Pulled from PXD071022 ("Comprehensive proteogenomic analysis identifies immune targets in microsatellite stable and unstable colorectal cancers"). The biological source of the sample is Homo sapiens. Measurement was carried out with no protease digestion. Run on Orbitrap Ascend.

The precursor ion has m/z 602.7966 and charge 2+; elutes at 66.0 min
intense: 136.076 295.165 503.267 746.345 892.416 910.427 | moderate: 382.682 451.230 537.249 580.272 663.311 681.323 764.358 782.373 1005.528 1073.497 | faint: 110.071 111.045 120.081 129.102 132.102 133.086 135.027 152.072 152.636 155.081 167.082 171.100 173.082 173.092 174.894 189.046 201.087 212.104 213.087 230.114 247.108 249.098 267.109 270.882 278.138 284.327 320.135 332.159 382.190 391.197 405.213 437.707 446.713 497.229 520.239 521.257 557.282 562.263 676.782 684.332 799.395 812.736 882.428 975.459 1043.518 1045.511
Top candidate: HEALETTQYL
Estimated confidence: secure
Modified residues: none
Molecular formula: C53H81N13O19
Precursor error: +1.2 ppm
Intensity explained: 68%
Bond coverage: 7 of 9
Matched peaks: 910.427 = b8 | 136.076 = immonium Y | 295.165 = y2 | 892.416 = b8-H2O | 580.272 = b5 | 764.358 = b7-H2O | 681.323 = b6 | 1073.497 = b9 | 782.373 = b7 | 663.311 = b6-H2O | 382.682 = b7-H2O^2+ | 451.230 = b4 | 537.249 = b9^2+ | 267.109 = b2 | 446.713 = b8-H2O^2+ | 405.213 = y3-H2O | 132.102 = y1 | 173.092 = int. EA-CO | 230.114 = int. TQ | 320.135 = b3-H2O | 332.159 = b6-H2O^2+ | 882.428 = a8 | 562.263 = b5-H2O | 249.098 = b2-H2O | 110.071 = immonium H | 201.087 = int. EA | 212.104 = int. TQ-H2O